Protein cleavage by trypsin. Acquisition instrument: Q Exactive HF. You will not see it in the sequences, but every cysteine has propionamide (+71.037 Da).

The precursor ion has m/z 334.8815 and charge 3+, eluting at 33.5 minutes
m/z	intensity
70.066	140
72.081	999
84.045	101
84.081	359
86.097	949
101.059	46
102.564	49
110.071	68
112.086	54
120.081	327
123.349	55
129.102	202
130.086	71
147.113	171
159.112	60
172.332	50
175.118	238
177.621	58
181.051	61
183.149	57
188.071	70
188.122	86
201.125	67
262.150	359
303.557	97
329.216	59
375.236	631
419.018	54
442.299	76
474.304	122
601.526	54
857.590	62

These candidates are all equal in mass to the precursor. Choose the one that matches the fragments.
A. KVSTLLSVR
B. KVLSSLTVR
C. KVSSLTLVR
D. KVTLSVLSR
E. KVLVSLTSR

D: KVTLSVLSR. The b and y ions that match come to 2 for A, 3 for B, 1 for C, 7 for D and 2 for E.

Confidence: confident
Annotation:
72.081	immonium V
86.097	immonium L/I
375.236	y3
262.150	y2
84.081	immonium K-NH3
175.118	y1
474.304	y4
188.122	y3++
442.299	b4
329.216	b3
112.086	immonium R-NH3